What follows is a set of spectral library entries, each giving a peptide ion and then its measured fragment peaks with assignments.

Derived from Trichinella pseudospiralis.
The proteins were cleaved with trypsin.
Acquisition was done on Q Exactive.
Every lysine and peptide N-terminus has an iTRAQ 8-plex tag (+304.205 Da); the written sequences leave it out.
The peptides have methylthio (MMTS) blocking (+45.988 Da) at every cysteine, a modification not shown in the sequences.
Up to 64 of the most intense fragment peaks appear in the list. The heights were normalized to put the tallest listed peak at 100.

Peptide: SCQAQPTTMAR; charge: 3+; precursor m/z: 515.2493
101.071 85 imm(Q)
110.071 50
122.009 34
129.066 13
136.075 32
139.086 17
141.093 44
141.102 13
143.081 17
143.099 29
144.065 17
145.099 41
145.109 20
147.108 47
149.116 13
153.108 58
155.081 13
157.097 13
158.092 15 y(1)-NH3
159.103 26
160.088 15
160.115 14
161.110 26
162.094 18
163.098 51
163.111 31
166.102 27
171.076 18
175.118 65 y(1)
188.110 21
201.182 82
203.183 93
205.190 20
219.192 53
221.193 50
229.129 18 y(2)-NH3
242.149 28
282.144 19
305.207 31
323.217 25
362.227 62
374.231 53
392.241 69 b(1)
412.220 14
449.282 14
451.311 38
458.287 18
461.267 14
467.261 18
478.244 15 y(4)
504.304 18
505.820 20
541.236 33 b(2)
558.259 22
559.795 18
579.292 22 y(5)
641.296 19 a(3)
669.298 57 b(3)
676.341 100 y(6)
680.467 14
724.456 29
725.446 13
740.337 14 b(4)
808.462 14
Probability correct: 0.99

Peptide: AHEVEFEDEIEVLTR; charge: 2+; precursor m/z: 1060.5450
110.071 32 imm(H)
141.092 6
143.100 9
145.099 17
145.109 5
147.109 26
163.110 17
175.119 33 y(1)
201.181 24
203.183 20
219.191 8
221.193 6
245.075 5 int(ED)
259.139 7 y(2)-NH3
267.107 10 int(HE)
304.222 10
305.209 17 cleaved tag
375.239 5
376.245 100 b(1)
389.249 10 y(3)
404.276 7
485.308 27 a(2)
488.316 26 y(4)
513.304 27 b(2)
614.352 6 a(3)
631.296 6 b(8) 2+
642.342 39 b(3)
695.822 10 b(9) 2+
730.451 7 y(6)
741.408 9 b(4)
858.496 9
859.483 27 y(7)
870.449 7 b(5)
974.511 9 y(8)
1103.557 17 y(9)
1250.623 18 y(10)
1261.581 19 b(8)
1379.657 16 y(11)
1391.624 6
1478.728 23 y(12)
1607.784 18 y(13)
1744.826 29 y(14)
1815.869 45
1816.848 37
1817.876 19
Probability correct: 0.99

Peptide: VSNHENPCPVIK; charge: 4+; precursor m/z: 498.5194
110.071 10 imm(H)
122.009 5
129.102 3
130.085 2
133.089 24
141.092 9
143.101 8
145.099 13
147.109 15
153.107 6
158.080 6
159.103 8
160.087 5
162.093 5
163.097 12
163.110 5
164.131 5
165.134 6
166.100 7
169.132 11
177.090 3
188.109 5
201.180 17
203.182 25
213.113 2
219.189 15
221.193 26
227.173 10
231.123 3
233.130 5
235.091 5
246.137 3
250.150 6
305.207 8 cleaved tag
323.215 16
357.709 11
362.227 5
371.705 7 b(4) 2+
376.244 7
436.226 21 b(5) 2+
443.712 4
447.281 8
451.310 58 y(1)
470.738 7
479.253 10
484.241 2 b(6)-H2O 2+
484.737 13 b(6)-NH3 2+
491.267 6
492.747 7
493.248 100 b(6) 2+
541.773 10 b(7) 2+
560.365 4
564.393 25 y(2)
576.283 6
602.275 5
606.293 8
616.271 11 b(8) 2+
689.332 6
707.342 6
742.407 2 b(4)
744.414 5
745.419 5
778.380 9
871.448 5 b(5)
Probability correct: 0.99